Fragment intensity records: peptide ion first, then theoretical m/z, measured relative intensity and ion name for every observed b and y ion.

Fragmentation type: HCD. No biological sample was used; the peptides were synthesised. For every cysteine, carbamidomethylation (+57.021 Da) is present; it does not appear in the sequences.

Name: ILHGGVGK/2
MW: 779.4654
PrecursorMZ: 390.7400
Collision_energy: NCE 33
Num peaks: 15
147.113 30 y1
204.134 34 y2
227.175 4 b2
277.656 100 y6²⁺
303.203 6 y3
334.198 24 y7²⁺
360.224 19 y4
364.234 12 b3
417.246 74 y5
421.256 1 b4
478.277 6 b5
554.305 65 y6
577.346 3 b6
634.367 2 b7
667.389 17 y7

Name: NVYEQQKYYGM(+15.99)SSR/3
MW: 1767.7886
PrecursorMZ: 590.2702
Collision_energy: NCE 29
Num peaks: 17
175.119 2 y1
214.119 16 b2
349.183 4 y3
377.182 3 b3
504.234 3 y8²⁺
553.240 14 y5
568.264 3 y9²⁺
632.293 6 y10²⁺
696.814 19 y11²⁺
716.303 16 y6
762.342 1 b6
778.346 100 y12²⁺
827.880 5 y13²⁺
879.367 17 y7
1007.461 7 y8
1135.520 4 y9
1263.579 1 y10

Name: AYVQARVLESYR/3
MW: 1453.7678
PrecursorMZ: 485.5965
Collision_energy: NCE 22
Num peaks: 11
235.108 16 b2
334.176 3 b3
345.190 1 b6²⁺
425.214 2 y3
461.759 2 y7²⁺
497.277 10 y8²⁺
554.257 4 y4
561.307 38 y9²⁺
610.841 100 y10²⁺
667.341 1 y5
692.373 10 y11²⁺

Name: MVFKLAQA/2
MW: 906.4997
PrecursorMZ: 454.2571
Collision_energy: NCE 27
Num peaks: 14
218.114 4 y2
231.116 39 b2
289.151 2 y3
339.203 1 y6²⁺
345.704 1 b6²⁺
378.185 2 b3
388.737 2 y7²⁺
402.235 4 y4
530.330 10 y5
619.364 3 b5
677.398 100 y6
690.401 10 b6
776.466 26 y7
818.459 7 b7

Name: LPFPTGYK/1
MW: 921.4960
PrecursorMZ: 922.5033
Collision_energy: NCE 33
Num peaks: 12
147.113 6 y1
211.144 11 b2
310.176 12 y2
358.213 8 b3
367.198 14 y3
455.265 5 b4
468.245 8 y4
556.313 2 b5
565.298 100 y5
712.366 18 y6
776.398 4 b7
809.419 23 y7

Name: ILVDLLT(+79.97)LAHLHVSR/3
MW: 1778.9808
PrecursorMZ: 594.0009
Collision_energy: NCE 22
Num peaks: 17
227.175 33 b2
326.244 5 b3
374.714 3 y6²⁺
410.233 3 y7²⁺
441.271 3 b4
466.775 2 y8²⁺
554.355 2 b5
557.282 3 y9²⁺
585.320 1 b10²⁺
613.824 8 y10²⁺
667.439 1 b6
670.366 8 y11²⁺
727.879 34 y12²⁺
748.421 1 y6
777.414 100 y13²⁺
819.458 1 y7
833.956 14 y14²⁺